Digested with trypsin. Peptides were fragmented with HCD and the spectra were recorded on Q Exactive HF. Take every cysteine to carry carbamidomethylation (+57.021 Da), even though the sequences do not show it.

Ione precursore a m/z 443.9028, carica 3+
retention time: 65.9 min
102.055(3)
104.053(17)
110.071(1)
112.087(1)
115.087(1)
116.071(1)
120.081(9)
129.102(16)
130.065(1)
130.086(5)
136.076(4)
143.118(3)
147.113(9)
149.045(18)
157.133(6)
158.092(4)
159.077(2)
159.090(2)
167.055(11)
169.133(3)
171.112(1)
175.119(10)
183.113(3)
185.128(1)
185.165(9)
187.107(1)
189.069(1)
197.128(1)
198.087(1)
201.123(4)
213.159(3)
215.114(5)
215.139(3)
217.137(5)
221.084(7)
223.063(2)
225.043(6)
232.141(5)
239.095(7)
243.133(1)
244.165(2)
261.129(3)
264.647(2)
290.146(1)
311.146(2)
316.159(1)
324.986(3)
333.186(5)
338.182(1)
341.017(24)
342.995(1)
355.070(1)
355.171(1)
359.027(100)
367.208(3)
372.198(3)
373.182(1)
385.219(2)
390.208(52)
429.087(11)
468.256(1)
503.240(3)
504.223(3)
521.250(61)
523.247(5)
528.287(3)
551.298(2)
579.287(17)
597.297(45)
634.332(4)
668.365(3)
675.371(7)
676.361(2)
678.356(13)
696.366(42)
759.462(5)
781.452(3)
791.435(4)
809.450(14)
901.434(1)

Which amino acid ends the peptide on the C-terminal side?
Arginine, R.

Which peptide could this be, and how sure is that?
EVRPDVIMGTGR, probability 0.99

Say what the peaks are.
102.06 = a1, 104.05 = Imm-M, 112.09 = Imm-R-NH3, 158.09 = y1-NH3, 159.08 = internal GT, 175.12 = y1, 185.17 = internal VI-CO, 189.07 = internal MG, 201.12 = a2, 213.16 = internal VI, 215.11 = y2-NH3, 232.14 = y2, 261.13 = y5²⁺, 290.15 = b5-H2O²⁺, 316.16 = y3-NH3, 333.19 = y3, 367.21 = y7²⁺, 372.20 = y4-H2O, 373.18 = y4-NH3, 385.22 = b3, 390.21 = y4, 468.26 = internal VRPD, 503.24 = y5-H2O, 504.22 = y5-NH3, 521.25 = y5, 551.30 = y10²⁺, 579.29 = b5-H2O, 597.30 = b5, 634.33 = y6, 678.36 = b6-H2O, 696.37 = b6, 781.45 = a7, 791.44 = b7-H2O, 809.45 = b7

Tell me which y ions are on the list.
y1, y2, y3, y4, y5, y6, y7 and y10.

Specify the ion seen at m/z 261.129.
m/z 261.129 represents y5²⁺, namely the last 5 residues (MGTGR), charge 2+.